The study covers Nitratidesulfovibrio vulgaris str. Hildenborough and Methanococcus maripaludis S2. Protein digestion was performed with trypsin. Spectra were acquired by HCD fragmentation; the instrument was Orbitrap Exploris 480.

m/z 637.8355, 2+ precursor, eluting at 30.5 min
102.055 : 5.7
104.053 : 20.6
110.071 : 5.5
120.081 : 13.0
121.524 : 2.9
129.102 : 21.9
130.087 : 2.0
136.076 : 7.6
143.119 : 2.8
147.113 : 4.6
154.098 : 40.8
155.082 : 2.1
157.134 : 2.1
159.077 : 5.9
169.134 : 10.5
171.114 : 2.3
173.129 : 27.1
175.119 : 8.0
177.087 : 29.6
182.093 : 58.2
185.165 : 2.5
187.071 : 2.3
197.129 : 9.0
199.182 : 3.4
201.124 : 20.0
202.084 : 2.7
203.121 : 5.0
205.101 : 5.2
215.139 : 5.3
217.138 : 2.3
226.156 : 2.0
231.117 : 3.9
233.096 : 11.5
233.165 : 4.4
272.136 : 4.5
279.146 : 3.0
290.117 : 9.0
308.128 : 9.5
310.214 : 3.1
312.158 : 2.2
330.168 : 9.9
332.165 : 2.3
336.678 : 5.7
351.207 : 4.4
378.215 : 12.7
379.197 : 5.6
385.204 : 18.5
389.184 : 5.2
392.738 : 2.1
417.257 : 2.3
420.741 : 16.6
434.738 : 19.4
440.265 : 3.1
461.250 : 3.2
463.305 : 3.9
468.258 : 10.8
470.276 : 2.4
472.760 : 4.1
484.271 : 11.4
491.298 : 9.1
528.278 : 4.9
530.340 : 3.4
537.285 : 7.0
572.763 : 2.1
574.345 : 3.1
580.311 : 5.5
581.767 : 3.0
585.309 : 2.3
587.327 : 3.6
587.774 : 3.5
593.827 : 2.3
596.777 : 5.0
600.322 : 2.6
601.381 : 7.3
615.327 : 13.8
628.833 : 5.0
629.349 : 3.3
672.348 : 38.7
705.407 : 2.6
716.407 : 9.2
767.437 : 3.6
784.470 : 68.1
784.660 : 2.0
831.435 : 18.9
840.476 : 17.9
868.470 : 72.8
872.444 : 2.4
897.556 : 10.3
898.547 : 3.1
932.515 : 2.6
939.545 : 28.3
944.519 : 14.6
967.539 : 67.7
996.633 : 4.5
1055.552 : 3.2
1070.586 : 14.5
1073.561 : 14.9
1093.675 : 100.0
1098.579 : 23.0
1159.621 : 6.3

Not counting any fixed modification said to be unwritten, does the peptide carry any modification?
None.

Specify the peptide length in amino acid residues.
Residue count: 12.

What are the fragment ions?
[(104.053, "immonium M"), (120.081, "immonium F"), (159.077, "y2-H2O"), (177.087, "y2"), (272.136, "b2"), (290.117, "y3-H2O"), (308.128, "y3"), (312.158, "int DPV"), (332.165, "int VMT"), (336.678, "b6++"), (385.204, "b7++"), (389.184, "y4-H2O"), (434.738, "b8++"), (440.265, "a4"), (468.258, "b4"), (484.271, "b9++"), (585.309, "y6-H2O"), (587.327, "a5"), (600.322, "b11++"), (615.327, "b5"), (628.833, "prec-H2O++"), (672.348, "b6"), (840.476, "a8"), (868.470, "b8"), (939.545, "a9"), (967.539, "b9"), (1070.586, "a10"), (1098.579, "b10")]

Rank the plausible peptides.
{"RDPVFGPVVMTG": 0.99}

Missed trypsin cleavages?
The count is 1, after R1.